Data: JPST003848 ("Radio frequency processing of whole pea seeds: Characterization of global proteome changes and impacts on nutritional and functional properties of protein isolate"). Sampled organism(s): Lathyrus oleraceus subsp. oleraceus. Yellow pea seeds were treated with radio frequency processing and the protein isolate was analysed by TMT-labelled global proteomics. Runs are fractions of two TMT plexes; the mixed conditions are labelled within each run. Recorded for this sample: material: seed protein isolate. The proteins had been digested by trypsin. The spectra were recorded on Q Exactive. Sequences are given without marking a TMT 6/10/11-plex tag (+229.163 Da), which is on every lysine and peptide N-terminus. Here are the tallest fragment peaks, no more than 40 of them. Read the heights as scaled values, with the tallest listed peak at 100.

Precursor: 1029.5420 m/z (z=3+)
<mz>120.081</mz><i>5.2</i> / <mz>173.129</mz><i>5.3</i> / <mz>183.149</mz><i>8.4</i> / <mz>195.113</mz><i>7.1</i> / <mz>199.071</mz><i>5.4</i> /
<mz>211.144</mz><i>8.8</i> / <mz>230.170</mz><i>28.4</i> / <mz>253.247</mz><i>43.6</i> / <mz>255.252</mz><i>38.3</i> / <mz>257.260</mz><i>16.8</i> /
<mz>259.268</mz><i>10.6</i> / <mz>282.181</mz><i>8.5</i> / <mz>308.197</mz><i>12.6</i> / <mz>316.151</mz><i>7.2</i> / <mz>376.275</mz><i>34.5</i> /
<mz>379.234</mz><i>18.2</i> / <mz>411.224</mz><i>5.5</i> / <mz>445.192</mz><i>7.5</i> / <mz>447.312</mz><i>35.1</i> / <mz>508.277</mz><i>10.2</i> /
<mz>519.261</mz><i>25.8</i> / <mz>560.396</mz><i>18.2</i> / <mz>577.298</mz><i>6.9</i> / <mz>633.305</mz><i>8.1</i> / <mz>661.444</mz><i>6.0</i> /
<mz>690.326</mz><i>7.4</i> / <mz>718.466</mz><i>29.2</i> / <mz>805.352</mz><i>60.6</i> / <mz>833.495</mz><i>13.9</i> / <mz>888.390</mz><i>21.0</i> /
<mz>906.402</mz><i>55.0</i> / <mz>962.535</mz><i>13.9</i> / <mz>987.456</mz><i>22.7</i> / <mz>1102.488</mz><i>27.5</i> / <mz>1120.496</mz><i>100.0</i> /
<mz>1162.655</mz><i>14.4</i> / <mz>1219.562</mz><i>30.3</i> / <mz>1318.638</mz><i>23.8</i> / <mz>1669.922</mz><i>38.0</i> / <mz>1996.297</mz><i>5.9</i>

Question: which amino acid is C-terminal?
Lysine, i.e. K.

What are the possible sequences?
SSDNGDTVDVVVPPLAESIEDGTLAK [near certain]

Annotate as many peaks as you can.
ion	m/z
PL-CO internal	183.149
PP internal	195.113
PL internal	211.144
whole tag	230.170
PLA internal	282.181
PPL internal	308.197
DTV internal	316.151
y(1)	376.275
PPLA internal	379.234
PLAE internal	411.224
SIED internal	445.192
y(2)	447.312
PPLAE internal	508.277
b(3)	519.261
y(3)	560.396
b(4)	633.305
y(4)	661.444
b(5)	690.326
y(5)	718.466
b(6)	805.352
y(6)	833.495
b(7)-H2O	888.390
b(7)	906.402
y(7)	962.535
b(8)-H2O	987.456
b(9)-H2O	1102.488
b(9)	1120.496
y(9)	1162.655
b(10)	1219.562
b(11)	1318.638
y(14)	1669.922

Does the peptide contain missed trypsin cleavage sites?
No missed cleavages.

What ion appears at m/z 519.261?
Ion: b(3). m/z: 519.261. Corresponds to the first 3 residues (SSD), charge 1+.

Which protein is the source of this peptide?
dihydrolipoyllysine-residue succinyltransferase (KIW84_020321, A0A9D4Y522, Pisum sativum), residues 83 to 108.